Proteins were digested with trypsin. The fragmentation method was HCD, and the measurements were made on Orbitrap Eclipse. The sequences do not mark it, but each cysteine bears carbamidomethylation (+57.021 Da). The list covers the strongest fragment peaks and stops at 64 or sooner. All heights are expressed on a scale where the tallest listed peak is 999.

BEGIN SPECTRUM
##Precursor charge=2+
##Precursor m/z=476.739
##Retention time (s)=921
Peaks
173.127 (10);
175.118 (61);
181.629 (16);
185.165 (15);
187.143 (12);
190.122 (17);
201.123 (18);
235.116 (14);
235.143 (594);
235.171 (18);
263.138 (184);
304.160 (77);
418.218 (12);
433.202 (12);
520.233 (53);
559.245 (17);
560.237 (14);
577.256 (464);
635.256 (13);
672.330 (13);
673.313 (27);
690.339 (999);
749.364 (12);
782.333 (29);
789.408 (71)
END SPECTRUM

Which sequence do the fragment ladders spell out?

Since the precursor at m/z 476.739 has charge 2+, its neutral mass is 951.463 Da.

y ladder, read from the C-terminal end, beginning with water plus a proton (19.018):
y1 175.118: +156.100 = R
y2 304.160: +129.042 = E
y3 433.202: +129.042 = E
y4 520.233: +87.031 = S
y5 577.256: +57.023 = G
y6 690.339: +113.083 = L/I
y7 789.408: +99.069 = V
Between the last y ion and the whole peptide (MH+): 163.06 = Y

Result: YVIGSEER, 951.466 Da (calculated). The ladders do not distinguish L from I.

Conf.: near certain, 99%
Fragment ions: [(175.12, "y_1"), (235.14, "a_2"), (263.14, "b_2"), (304.16, "y_2"), (433.20, "y_3"), (520.23, "y_4"), (559.25, "y_5-H2O"), (577.26, "y_5"), (672.33, "y_6-H2O"), (673.31, "y_6-NH3"), (690.34, "y_6"), (789.41, "y_7")]